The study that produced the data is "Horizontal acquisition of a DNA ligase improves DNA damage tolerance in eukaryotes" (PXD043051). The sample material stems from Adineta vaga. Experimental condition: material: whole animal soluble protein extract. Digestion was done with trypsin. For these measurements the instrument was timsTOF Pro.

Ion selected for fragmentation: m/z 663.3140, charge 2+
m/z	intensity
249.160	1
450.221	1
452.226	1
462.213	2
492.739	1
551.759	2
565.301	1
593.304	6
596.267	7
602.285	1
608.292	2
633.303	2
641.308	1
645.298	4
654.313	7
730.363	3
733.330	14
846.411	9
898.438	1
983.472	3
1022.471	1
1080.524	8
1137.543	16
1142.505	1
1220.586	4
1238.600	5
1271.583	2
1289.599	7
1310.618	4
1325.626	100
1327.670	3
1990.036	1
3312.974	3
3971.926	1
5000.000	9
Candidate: STGPHLHYEER
Assignment confidence: 0.99
Modifications: none | Chemical formula: C57H84N18O19 | Error: -1.9 ppm | Explained intensity: 79%
Fragment assignments: b5-H2O 462.21; b6 593.30; y4 596.27; parent-H2O++ 654.31; b7 730.36; y5 733.33; y6 846.41; y7 983.47; b9 1022.47; y8 1080.52; y9 1137.54; y10-H2O 1220.59; y10 1238.60; parent 1325.63